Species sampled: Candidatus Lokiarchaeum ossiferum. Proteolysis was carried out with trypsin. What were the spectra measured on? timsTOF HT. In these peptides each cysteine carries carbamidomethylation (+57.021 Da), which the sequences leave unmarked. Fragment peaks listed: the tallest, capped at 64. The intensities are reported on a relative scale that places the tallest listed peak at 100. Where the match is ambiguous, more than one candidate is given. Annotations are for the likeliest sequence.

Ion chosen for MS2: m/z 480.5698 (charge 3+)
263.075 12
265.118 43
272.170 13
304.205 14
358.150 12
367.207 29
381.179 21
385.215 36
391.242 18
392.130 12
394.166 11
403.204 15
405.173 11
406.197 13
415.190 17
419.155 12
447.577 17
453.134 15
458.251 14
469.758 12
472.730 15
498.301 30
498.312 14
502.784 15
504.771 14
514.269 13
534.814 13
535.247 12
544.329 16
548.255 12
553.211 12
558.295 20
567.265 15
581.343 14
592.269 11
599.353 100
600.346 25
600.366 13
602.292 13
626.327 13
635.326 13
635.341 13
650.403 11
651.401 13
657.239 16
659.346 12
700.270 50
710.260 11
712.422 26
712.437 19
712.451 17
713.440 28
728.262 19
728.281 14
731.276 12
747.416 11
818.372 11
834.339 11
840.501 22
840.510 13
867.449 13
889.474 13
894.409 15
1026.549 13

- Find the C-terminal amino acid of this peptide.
  K (lysine).

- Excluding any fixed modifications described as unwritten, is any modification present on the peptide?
  No, none.

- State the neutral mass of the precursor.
  1438.688 Da, the result of (m/z minus 1.00728) times 3.

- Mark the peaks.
  y(3): 385.215
y(4): 498.301
y(5): 599.353
y(6): 712.437
y(8): 840.501
b(5): 657.239
b(6): 728.262
y(3)-18: 367.207
y(5)-18: 581.343
y(10)-17^2: 558.295
b(6)-18: 710.260

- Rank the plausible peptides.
  FCEYGAITIHTK
Confidence: 0.99

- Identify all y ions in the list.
  y3, y4, y5, y6 and y8.

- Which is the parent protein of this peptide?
  Ion-translocating oxidoreductase complex subunit B (NEF87_000183, A0ABY6HK50), residues 106 to 117.

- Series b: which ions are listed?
  b5 and b6.